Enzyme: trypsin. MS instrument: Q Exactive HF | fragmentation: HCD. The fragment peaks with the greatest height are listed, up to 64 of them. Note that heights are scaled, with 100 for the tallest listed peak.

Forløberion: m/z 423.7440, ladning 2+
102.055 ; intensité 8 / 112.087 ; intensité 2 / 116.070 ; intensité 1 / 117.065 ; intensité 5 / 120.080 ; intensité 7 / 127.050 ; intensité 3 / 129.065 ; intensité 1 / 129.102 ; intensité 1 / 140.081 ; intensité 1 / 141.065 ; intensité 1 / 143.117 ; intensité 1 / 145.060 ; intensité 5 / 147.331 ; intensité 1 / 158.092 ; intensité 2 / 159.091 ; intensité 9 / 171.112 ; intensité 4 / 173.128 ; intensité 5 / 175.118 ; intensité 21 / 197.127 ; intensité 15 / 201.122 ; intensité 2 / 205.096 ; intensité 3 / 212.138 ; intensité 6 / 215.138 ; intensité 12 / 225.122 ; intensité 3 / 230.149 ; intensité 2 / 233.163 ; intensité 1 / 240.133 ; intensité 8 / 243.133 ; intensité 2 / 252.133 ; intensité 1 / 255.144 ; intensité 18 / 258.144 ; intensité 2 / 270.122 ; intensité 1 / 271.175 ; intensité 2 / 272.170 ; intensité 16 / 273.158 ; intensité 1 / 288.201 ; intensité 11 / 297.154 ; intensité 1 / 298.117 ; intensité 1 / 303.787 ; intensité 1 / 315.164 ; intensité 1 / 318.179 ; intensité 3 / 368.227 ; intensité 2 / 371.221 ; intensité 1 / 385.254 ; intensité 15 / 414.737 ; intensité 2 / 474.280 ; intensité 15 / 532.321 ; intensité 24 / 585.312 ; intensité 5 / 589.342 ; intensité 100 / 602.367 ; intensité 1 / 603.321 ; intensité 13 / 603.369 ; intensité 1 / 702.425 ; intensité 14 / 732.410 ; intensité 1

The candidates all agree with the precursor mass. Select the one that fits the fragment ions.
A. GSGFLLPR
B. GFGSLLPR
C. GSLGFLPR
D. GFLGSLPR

Candidate C.

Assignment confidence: 0.99
What each peak is: 589.34 (y5), 532.32 (y4), 175.12 (y1), 255.14 (y2-NH3), 272.17 (y2), 385.25 (y3), 702.43 (y6), 240.13 (b3-H2O), 120.08 (immonium F), 173.13 (int SL-CO), 145.06 (b2), 117.07 (a2), 171.11 (int LG), 318.18 (int LGF), 127.05 (b2-H2O), 205.10 (int GF), 414.74 (p-H2O++), 368.23 (y3-NH3), 158.09 (y1-NH3), 201.12 (int SL), 112.09 (immonium R-NH3), 230.15 (a3), 258.14 (b3), 315.16 (b4), 143.12 (int LG-CO), 297.15 (b4-H2O)